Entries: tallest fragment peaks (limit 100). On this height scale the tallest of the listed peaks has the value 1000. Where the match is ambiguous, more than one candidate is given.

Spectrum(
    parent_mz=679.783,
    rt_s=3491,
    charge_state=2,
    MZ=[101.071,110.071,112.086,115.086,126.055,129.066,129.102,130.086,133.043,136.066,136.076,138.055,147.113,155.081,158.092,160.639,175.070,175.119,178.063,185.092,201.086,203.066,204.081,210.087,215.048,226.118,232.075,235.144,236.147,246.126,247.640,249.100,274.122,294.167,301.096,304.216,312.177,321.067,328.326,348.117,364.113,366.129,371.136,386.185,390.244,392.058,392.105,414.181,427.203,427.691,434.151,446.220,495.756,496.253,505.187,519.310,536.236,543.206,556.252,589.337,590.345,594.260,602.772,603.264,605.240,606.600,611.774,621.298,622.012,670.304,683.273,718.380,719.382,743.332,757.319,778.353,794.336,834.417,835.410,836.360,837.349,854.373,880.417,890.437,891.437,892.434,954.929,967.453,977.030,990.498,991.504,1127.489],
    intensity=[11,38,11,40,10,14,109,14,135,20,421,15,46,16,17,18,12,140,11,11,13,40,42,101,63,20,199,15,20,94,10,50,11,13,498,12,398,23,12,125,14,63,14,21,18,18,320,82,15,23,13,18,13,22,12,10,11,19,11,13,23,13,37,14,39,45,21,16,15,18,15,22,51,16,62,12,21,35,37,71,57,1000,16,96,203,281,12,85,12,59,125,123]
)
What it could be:
  AC[Carbamidomethyl]C[Carbamidomethyl]IPSNEDHR [0.99]
Modified residues: carbamidomethylation on C2 and carbamidomethylation on C3
Molecular formula: C52H83N19O20S2
Calculated mass: 1357.5503 Da
Share of listed intensity explained: 47%
From protein: Defensin beta 118 (DEFB118, Q96PH6)
Neutral mass: 1357.551 Da
Residues the ladder does not order: A1-C2, S6-N7
Identified fragments: 110.071 -> imm H | 112.086 -> imm R-NH3 | 133.043 -> imm C(cam) | 158.092 -> y(1)-NH3 | 175.119 -> y(1) | 185.092 -> internal-PS | 204.081 -> a(2) | 232.075 -> b(2) | 246.126 -> internal-C[Carbamidomethyl]I-CO | 274.122 -> internal-C[Carbamidomethyl]I | 294.167 -> y(2)-H2O | 312.177 -> y(2) | 321.067 -> internal-C[Carbamidomethyl]C[Carbamidomethyl] | 364.113 -> a(3) | 392.105 -> b(3) | 427.203 -> y(3) | 427.691 -> y(7)^2 | 434.151 -> internal-C[Carbamidomethyl]C[Carbamidomethyl]I | 505.187 -> b(4) | 543.206 -> internal-PSNED | 556.252 -> y(4) | 757.319 -> y(6) | 836.360 -> y(7)-H2O | 837.349 -> y(7)-NH3 | 854.373 -> y(7) | 967.453 -> y(8) | 1127.489 -> y(9)

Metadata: organism=Homo sapiens. The sample: material: ejaculated spermatozoa. Proteins were digested with trypsin. Fragmented using HCD.